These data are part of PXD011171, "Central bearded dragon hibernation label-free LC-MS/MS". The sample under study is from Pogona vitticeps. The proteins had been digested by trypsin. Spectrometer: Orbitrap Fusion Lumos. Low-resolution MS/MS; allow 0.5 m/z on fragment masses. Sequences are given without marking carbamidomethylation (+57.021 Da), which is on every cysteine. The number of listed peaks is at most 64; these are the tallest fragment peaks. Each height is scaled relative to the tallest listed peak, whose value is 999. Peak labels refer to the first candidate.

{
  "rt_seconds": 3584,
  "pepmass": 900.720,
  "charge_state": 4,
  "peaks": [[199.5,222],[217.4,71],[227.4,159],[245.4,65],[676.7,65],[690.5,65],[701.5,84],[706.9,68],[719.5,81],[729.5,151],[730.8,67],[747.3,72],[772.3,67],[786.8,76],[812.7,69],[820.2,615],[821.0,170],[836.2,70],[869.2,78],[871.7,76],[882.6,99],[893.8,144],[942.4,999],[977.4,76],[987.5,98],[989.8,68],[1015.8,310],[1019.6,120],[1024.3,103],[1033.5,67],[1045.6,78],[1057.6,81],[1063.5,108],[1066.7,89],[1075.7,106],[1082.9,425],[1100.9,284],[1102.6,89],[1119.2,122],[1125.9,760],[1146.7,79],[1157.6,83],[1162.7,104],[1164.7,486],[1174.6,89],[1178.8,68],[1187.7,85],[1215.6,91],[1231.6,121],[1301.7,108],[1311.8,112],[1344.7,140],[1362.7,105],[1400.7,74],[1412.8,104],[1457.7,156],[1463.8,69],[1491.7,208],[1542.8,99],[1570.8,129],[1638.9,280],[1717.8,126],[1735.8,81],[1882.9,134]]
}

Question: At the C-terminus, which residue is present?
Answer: K, that is, lysine.

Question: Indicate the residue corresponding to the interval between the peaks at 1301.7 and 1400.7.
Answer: The gap equals 99.0 and corresponds to valine (V), which has a residue mass of 99.1.

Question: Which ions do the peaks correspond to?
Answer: 199.5 y3 2+ +HIK | 882.6 y8 | 1164.7 y11 +PKG | 1311.8 y12 +F | 1412.8 y13 +T | 706.9 y13 2+ | 1638.9 y15 +PE | 820.2 y15 2+ | 893.8 y16 2+ +F | 1882.9 y17 +P | 942.4 y17 2+ | 1015.8 y18 2+ +F | 1100.9 y20 2+ +GL | 1178.8 y22 2+ +GV | 977.4 y27 3+ | 987.5 b8 | 1157.6 b10 +LG | 1301.7 b12 +SG | 1400.7 b13 +V | 1457.7 b14 +G | 729.5 b14 2+ | 1570.8 b15 +L | 1717.8 b16 +F | 1146.7 y11-H2O | 1542.8 a15 or b29-H2O 2+

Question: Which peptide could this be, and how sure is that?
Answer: LLEGEECRLGSGVGLFPFPETFPKGPSISTHIK, probability 99%

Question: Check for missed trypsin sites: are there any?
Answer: Missed cleavage count: 2; located after R8 and K24.

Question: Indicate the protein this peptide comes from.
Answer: Neurofilament heavy polypeptide (NEFH, A0A6J0UED7), residues 408 to 440.

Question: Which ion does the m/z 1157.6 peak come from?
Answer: Identity of m/z 1157.6: b10 - the first 10 residues (LLEGEECRLG), charge 1+.